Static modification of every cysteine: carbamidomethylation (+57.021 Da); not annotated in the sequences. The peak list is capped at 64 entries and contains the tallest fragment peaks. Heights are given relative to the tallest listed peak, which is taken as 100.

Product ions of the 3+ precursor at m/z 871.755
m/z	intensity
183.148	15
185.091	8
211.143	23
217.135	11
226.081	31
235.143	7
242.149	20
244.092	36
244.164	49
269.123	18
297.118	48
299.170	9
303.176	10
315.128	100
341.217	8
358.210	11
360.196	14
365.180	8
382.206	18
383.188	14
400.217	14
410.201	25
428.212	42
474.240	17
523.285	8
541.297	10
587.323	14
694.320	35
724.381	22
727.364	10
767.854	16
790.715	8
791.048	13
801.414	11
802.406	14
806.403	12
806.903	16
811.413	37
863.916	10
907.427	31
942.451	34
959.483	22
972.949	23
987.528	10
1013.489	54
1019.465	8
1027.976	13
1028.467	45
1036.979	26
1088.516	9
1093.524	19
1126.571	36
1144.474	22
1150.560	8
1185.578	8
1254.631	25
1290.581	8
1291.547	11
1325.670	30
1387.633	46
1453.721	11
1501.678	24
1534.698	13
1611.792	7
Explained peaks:
226.081: b2-H2O
242.149: int IQ
244.092: b2
297.118: b3-H2O
299.170: int NAL
303.176: y2
315.128: b3
360.196: y3
400.217: a4
410.201: b4-H2O
428.212: b4
474.240: y4
523.285: b5-H2O
541.297: b5
587.323: y5
724.381: y6
727.364: y13^2+
806.403: y15^2+
806.903: y15^2+ isotope
811.413: y7
863.916: y16^2+
907.427: y17^2+
942.451: y8
972.949: y18^2+
1013.489: y9
1027.976: y19-H2O^2+
1028.467: y19-NH3^2+
1036.979: y19^2+
1093.524: y20^2+
1126.571: y10
1185.578: y22^2+
1254.631: y11
1325.670: y12
1453.721: y13
1611.792: y15
Interpretation: ENALIQMSDGTQAQLAMSHLNGQR
Estimated confidence: 99%
Monoisotopic mass: 2612.2435 Da
Explained intensity: 65%
Protein: Polypyrimidine tract-binding protein 1 (PTBP1, A0A671YY51)
Residues: 419-442
Neutral mass: 2612.243 Da

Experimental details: The sample was taken from Sparus aurata. Experimental condition: material: skin mucus; treatment: hypoxia. The sample was digested using trypsin. Data acquired on Q Exactive.